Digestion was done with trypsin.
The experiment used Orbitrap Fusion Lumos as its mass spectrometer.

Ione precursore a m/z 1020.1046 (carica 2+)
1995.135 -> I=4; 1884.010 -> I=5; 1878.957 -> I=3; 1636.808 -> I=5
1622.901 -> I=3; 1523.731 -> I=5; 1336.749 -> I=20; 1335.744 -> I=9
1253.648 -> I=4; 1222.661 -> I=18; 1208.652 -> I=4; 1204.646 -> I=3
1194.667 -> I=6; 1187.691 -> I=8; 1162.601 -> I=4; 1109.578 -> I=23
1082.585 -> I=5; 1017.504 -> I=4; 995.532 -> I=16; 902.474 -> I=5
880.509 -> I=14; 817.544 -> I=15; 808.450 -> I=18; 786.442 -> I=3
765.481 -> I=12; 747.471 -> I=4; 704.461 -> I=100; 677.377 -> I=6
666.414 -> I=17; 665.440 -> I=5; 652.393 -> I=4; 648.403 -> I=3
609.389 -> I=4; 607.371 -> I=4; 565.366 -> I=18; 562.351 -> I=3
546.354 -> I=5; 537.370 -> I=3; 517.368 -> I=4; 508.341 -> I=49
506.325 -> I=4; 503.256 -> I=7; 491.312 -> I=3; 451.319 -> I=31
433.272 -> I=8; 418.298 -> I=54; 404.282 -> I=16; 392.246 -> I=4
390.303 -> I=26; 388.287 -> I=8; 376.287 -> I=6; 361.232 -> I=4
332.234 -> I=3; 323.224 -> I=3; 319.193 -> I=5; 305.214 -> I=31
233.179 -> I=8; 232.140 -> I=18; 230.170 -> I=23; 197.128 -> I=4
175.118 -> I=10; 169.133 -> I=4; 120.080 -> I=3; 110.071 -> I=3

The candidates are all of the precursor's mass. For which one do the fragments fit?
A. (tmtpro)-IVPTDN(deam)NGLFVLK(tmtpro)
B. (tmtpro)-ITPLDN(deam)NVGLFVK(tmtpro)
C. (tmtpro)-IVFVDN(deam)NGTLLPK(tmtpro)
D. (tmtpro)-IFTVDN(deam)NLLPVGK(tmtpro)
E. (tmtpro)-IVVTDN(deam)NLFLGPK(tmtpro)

It's D: (tmtpro)-IFTVDN(deam)NLLPVGK(tmtpro). Ion matches (b and y): 3 for A, 2 for B, 3 for C, 13 for D and 3 for E.

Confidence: 95%
Explained peaks: 120.08 imm. F | 169.13 int PV-28 | 197.13 int PV | 305.21 intact tag | 390.30 a1 | 418.30 b1 | 451.32 y1 | 491.31 y2-17 | 508.34 y2 | 537.37 a2 | 565.37 b2 | 648.40 b3-18 | 666.41 b3 | 704.46 y4 | 747.47 b4-18 | 765.48 b4 | 817.54 y5 | 880.51 b5 | 995.53 b6 | 1109.58 b7 | 1194.67 a8 | 1204.65 b8-18 | 1222.66 b8 | 1335.74 b9